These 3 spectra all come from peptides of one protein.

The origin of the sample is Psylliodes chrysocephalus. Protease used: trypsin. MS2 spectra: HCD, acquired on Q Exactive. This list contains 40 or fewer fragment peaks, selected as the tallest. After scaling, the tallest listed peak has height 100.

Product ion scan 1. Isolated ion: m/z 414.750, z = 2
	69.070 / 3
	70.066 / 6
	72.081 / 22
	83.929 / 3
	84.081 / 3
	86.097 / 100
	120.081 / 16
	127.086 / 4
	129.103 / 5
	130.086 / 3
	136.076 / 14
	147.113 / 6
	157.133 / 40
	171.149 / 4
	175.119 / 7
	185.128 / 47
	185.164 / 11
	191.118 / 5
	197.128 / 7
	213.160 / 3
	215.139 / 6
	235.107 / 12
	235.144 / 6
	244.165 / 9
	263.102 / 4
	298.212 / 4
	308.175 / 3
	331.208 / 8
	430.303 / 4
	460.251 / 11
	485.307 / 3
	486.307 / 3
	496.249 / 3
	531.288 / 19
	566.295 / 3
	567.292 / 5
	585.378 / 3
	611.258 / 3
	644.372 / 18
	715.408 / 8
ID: IALAEGVR
Confidence: 0.99
Close rivals: -
Peak annotations: 175.119 -> y_1, 331.208 -> y_3, 460.251 -> y_4, 531.288 -> y_5, 644.372 -> y_6, 715.408 -> y_7, 185.128 -> b_2, 298.212 -> b_3, 157.133 -> a_2, 72.081 -> imm(V), 86.097 -> imm(L/I)

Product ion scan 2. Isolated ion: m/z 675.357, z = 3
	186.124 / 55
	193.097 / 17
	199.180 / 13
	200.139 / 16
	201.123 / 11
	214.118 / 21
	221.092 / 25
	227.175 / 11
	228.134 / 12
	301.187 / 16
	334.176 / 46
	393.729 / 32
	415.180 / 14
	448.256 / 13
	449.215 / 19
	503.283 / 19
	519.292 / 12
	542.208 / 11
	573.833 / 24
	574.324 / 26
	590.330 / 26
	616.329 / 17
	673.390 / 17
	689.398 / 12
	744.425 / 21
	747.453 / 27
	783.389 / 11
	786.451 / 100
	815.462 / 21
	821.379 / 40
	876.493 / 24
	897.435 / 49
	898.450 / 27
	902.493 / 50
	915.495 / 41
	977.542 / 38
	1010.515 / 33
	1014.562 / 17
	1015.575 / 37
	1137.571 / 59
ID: NLKPGEEELVEPVAAFGPK
Confidence: 0.90
Close rivals: -
Peak annotations: 301.187 -> y_3, 448.256 -> y_4, 519.292 -> y_5, 590.330 -> y_6, 689.398 -> y_7, 786.451 -> y_8, 393.729 -> y_8(2+), 915.495 -> y_9, 1014.562 -> y_10, 228.134 -> b_2, 897.435 -> b_8, 449.215 -> b_8(2+), 1010.515 -> b_9, 200.139 -> a_2, 542.208 -> internal PGEEE
Likely co-fragmented peptide: GYILSAAVAGAVEK (2+, m/z 674.88): 221.092 -> b_2, 334.176 -> b_3, 503.283 -> y_5, 574.324 -> y_6, 673.390 -> y_7, 744.425 -> y_8, 815.462 -> y_9, 902.493 -> y_10, 1015.575 -> y_11

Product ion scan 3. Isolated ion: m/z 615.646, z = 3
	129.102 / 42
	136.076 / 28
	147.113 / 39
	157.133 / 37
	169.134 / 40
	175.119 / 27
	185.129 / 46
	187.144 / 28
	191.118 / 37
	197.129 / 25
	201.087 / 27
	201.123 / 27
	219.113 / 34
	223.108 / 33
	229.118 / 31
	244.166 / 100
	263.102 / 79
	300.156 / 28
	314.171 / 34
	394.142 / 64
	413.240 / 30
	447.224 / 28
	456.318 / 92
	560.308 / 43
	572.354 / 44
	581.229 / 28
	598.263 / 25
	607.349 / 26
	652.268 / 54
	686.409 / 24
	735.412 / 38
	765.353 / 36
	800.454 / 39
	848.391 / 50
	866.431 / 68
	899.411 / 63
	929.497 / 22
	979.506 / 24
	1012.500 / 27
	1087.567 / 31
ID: GHEQEALTLMQSYLPK
Confidence: 0.99
Close rivals: -
Peak annotations: 147.113 -> y_1, 244.166 -> y_2, 607.349 -> y_5, 735.412 -> y_6, 866.431 -> y_7, 581.229 -> b_5, 652.268 -> b_6, 765.353 -> b_7, 129.102 -> y_1-H2O, 848.391 -> b_8-H2O, 136.076 -> imm(Y)
Likely co-fragmented peptide: IAEVFPVSAENTEPLVK (3+, m/z 615.00): 185.129 -> b_2, 314.171 -> b_3, 413.240 -> b_4, 456.318 -> y_4, 560.308 -> b_5, 686.409 -> y_6, 800.454 -> y_7, 929.497 -> y_8, 1087.567 -> y_10

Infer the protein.
26S proteasome non-ATPase regulatory subunit 1 (PSYICH_LOCUS12569, A0A9P0D726).

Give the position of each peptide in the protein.
IALAEGVR (114-121), GHEQEALTLMQSYLPK (426-441), NLKPGEEELVEPVAAFGPK (970-988).

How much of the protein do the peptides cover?
4%, that is 43 of 1006 residues.